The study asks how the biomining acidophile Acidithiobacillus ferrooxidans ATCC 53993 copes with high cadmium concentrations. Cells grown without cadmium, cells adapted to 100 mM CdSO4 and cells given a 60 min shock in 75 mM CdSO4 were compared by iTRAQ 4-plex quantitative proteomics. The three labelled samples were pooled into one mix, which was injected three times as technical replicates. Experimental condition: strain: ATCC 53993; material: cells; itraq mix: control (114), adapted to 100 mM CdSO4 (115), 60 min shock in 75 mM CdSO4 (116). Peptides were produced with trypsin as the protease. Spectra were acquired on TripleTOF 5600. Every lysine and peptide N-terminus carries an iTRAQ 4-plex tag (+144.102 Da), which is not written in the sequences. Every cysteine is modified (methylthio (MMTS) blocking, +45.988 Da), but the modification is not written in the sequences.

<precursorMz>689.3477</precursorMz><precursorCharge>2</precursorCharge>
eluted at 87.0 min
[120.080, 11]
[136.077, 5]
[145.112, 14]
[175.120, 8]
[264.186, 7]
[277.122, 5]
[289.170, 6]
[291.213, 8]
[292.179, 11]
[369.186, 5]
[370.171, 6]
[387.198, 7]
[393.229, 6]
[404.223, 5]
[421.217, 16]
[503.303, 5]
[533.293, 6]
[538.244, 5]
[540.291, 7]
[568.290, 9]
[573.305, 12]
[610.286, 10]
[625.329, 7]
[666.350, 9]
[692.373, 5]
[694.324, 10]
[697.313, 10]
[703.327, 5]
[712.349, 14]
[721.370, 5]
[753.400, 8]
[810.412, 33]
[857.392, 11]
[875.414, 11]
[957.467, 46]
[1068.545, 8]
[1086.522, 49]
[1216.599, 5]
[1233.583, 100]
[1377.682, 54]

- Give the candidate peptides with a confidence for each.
  FEFGSYVQTR, 99%

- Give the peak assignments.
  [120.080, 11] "immonium F"
[136.077, 5] "immonium Y"
[145.112, 14] "?"
[175.120, 8] "y1"
[264.186, 7] "a1"
[277.122, 5] "?"
[289.170, 6] "?"
[291.213, 8] "?"
[292.179, 11] "b1"
[369.186, 5] "?"
[370.171, 6] "?"
[387.198, 7] "y3-NH3"
[393.229, 6] "a2"
[404.223, 5] "y3"
[421.217, 16] "b2"
[503.303, 5] "y4"
[533.293, 6] "?"
[538.244, 5] "?"
[540.291, 7] "a3"
[568.290, 9] "b3"
[573.305, 12] "?"
[610.286, 10] "?"
[625.329, 7] "?"
[666.350, 9] "y5"
[692.373, 5] "?"
[694.324, 10] "b5-H2O"
[697.313, 10] "?"
[703.327, 5] "?"
[712.349, 14] "b5"
[721.370, 5] "?"
[753.400, 8] "y6"
[810.412, 33] "y7"
[857.392, 11] "b6-H2O"
[875.414, 11] "b6"
[957.467, 46] "y8"
[1068.545, 8] "?"
[1086.522, 49] "y9"
[1216.599, 5] "?"
[1233.583, 100] "?"
[1377.682, 54] "?"

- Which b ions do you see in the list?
  b1, b2, b3, b5 and b6.

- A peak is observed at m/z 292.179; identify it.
  m/z 292.179 is assigned as b1, that is, the first residue (F), charge 1+.

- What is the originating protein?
  4a-hydroxytetrahydrobiopterin dehydratase (DN052_07780, A0A2W1K303), residues 25 to 34; it is shared, with other genes numbering 1.